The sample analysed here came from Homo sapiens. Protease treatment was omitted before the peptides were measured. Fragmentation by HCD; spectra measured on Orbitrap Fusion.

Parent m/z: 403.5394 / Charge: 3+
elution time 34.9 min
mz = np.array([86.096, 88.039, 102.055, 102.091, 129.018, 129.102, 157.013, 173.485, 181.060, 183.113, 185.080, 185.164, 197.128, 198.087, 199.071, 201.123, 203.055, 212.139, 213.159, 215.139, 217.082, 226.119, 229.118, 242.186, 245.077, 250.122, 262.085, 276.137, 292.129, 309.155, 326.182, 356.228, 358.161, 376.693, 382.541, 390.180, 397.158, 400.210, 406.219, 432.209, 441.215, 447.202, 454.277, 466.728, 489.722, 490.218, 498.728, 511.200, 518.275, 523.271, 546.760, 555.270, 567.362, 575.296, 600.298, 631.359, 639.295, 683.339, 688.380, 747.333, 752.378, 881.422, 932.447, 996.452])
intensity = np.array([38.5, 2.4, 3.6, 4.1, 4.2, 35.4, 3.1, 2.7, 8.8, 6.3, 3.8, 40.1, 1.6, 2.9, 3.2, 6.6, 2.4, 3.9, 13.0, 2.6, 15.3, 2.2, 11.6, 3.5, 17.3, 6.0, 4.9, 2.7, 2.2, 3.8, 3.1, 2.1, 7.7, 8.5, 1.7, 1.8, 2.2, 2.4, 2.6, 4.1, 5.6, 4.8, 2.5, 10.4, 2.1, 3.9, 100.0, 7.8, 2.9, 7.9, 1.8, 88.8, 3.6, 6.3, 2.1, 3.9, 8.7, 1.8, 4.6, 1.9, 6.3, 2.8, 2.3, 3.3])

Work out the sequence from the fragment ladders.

Precursor at m/z 403.5394 and 3+, hence neutral mass 1207.596 Da.

y ladder from the C-terminus, baseline water + proton = 19.018:
y2 250.122: +231.104 = a gap, perhaps C + K
y3 397.158: +147.036 = M(+15.99)
y4 511.200: +114.042 = N
y5 639.295: +128.095 = K
y6 752.378: +113.083 = L/I
y7 881.422: +129.044 = E
y8 996.452: +115.030 = D
Delta (MH+ - last y): 212.15 = a gap, perhaps L/I + V

Partial sequence: (212.15 Da)DELKNM(+15.99)(231.104 Da). I and L are not distinguished.

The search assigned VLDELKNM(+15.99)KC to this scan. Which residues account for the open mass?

- VL: calculated 212.152, observed 212.15
- KC: calculated 231.104, observed 231.104
Total: 1207.594 Da calculated, 1207.596 Da from the precursor.

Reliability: 99%
Annotation:
ion	m/z
imm(L/I)	86.096
imm(D)	88.039
imm(E)	102.055
a2	185.164
int(LD-28)	201.123
b2	213.159
int(DE-28)	217.082
int(LD)	229.118
int(LK)	242.186
int(DE)	245.077
y2	250.122
int(NM(+15.99))	262.085
int(M(+15.99)K)	276.137
int(LKN)	356.228
int(LDE)	358.161
y6^2	376.693
int(KNM(+15.99))	390.180
y3	397.158
y7-18^2	432.209
y7^2	441.215
y4-64	447.202
y8-64^2	466.728
y8-18^2	489.722
y8-17^2	490.218
y8^2	498.728
y4	511.200
int(KNM(+15.99)K)	518.275
y9-64^2	523.271
y9-17^2	546.760
y9^2	555.270
y5-64	575.296
y5	639.295
y6-64	688.380
y6	752.378
y7	881.422
y8-64	932.447
y8	996.452